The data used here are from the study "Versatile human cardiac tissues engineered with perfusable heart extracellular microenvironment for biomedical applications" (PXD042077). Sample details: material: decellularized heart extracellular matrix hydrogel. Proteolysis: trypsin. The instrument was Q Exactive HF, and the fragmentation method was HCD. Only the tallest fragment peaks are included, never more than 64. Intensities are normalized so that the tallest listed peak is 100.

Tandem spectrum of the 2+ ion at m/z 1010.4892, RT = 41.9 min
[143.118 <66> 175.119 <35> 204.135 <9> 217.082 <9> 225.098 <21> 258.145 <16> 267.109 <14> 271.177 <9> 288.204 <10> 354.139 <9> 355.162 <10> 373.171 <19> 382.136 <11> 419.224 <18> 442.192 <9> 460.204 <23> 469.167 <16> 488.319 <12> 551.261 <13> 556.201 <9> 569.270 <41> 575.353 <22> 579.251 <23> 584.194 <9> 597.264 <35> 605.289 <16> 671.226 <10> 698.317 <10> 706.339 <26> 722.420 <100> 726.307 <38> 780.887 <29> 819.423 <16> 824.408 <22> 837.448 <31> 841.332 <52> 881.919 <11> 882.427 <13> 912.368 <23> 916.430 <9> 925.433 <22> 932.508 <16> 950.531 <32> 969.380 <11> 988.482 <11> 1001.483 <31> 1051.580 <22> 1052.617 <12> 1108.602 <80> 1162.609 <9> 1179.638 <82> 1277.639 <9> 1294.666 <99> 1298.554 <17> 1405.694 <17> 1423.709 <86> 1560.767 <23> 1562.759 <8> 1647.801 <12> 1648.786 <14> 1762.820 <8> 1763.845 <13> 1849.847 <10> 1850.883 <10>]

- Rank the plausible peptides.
  [+57.0215]-ISDSHEDAGTLDFSSLLR
Certainty: 90%

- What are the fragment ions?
  175.119 [y1], 288.204 [y2], 488.319 [y4], 575.353 [y5], 722.420 [y6], 837.448 [y7], 950.531 [y8], 1051.580 [y9], 1108.602 [y10], 1179.638 [y11], 1294.666 [y12], 1423.709 [y13], 1560.767 [y14], 780.887 [y14^2], 1647.801 [y15], 824.408 [y15^2], 1762.820 [y16], 881.919 [y16^2], 1849.847 [y17], 925.433 [y17^2], 258.145 [b2], 373.171 [b3], 460.204 [b4], 597.264 [b5], 726.307 [b6], 841.332 [b7], 912.368 [b8], 1298.554 [b12], 271.177 [y2-NH3], 1162.609 [y11-NH3], 1277.639 [y12-NH3], 1405.694 [y13-H2O], 916.430 [y17-H2O^2], 355.162 [b3-H2O], 442.192 [b4-H2O], 579.251 [b5-H2O], 143.118 [a1], 569.270 [a5], 1001.483 [parent-H2O^2], 225.098 [int(SH)], 267.109 [int(HE)], 354.139 [int(SHE)], 382.136 [int(HED)], 469.167 [int(DSHE)], 882.427 [y16^2+i]

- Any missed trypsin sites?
  There are none.

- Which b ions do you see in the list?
  b2, b3, b4, b5, b6, b7, b8 and b12.

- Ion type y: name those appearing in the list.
  y1, y2, y4, y5, y6, y7, y8, y9, y10, y11, y12, y13, y14, y15, y16 and y17.